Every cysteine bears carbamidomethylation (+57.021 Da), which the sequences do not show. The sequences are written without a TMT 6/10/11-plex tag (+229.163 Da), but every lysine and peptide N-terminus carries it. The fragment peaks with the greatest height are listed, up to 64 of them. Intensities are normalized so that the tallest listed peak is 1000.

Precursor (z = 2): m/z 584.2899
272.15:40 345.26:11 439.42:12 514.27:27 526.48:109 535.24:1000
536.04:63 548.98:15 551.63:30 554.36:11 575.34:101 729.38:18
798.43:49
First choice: DRVES[Phospho]PR
Confidence: 99%
Modified residues: phosphorylation on S5; Elemental formula: C42[13C]4H80N14[15N]O18P; Precursor error: +0.4 ppm; Share of listed intensity explained: 82%; Bonds covered: 3 of 6; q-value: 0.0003; Protein: non-specific serine/threonine protein kinase (Lmtk3, A0A3B2WCD2); Organism: Mus musculus
Ions assigned: 272.15 y2 | 345.26 b1 | 535.24 prec-H3PO4 2+ | 575.34 prec-H2O 2+ | 729.38 b4 | 798.43 b5-H3PO4

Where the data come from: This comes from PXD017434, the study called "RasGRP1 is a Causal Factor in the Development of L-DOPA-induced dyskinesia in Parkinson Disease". Organism of origin: Mus musculus. For digestion, trypsin was used. Recorded with CID fragmentation (instrument: Orbitrap Fusion). Fragment tolerance: 0.5 m/z.